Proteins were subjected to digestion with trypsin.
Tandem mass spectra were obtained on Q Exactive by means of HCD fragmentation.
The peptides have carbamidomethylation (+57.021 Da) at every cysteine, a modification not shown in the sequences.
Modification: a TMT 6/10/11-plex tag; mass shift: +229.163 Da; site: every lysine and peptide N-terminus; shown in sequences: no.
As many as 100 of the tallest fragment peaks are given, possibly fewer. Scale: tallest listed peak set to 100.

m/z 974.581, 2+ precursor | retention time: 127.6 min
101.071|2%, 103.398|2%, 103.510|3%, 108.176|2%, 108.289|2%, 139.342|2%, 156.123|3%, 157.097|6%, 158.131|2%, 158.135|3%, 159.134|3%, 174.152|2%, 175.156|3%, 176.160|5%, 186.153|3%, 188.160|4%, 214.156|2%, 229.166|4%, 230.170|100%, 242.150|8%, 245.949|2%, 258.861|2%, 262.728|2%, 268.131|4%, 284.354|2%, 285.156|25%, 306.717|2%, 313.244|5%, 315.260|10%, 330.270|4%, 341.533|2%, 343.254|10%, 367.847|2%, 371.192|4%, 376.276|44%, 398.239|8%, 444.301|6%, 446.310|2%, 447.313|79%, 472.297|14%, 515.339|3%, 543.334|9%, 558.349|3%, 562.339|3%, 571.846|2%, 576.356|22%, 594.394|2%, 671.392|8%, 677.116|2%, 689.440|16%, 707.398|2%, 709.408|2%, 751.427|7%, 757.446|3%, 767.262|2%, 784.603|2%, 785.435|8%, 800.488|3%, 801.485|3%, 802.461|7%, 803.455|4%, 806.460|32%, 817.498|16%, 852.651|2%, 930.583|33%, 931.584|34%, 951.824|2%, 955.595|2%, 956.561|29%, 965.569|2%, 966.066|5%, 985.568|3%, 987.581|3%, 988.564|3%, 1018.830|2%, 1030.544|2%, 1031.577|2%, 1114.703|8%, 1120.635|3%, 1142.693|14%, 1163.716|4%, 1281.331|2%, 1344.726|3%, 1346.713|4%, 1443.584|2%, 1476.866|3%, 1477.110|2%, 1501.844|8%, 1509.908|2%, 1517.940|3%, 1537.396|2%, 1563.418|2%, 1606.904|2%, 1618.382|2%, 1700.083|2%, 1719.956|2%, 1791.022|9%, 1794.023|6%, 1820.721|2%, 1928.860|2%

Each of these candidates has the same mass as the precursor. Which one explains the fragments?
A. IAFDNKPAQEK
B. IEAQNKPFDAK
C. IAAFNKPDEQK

Candidate B. Matching b and y ions: 4 for A, 17 for B and 3 for C.

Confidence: 0.99
What each peak is: imm Q at 101.07 | intact tag at 230.17 | a1 at 315.26 | b1 at 343.25 | y1 at 376.28 | a2 at 444.30 | y2 at 447.31 | b2 at 472.30 | a3 at 515.34 | b3 at 543.33 | y3 at 562.34 | b6^2 at 571.85 | b4 at 671.39 | y4 at 709.41 | b9^2 at 751.43 | a5 at 757.45 | b5 at 785.44 | y10^2 at 803.46 | y5 at 806.46 | precursor-18^2 at 965.57 | precursor-17^2 at 966.07 | a6 at 1114.70 | b6 at 1142.69 | y6 at 1163.72 | y9 at 1476.87 | b9 at 1501.84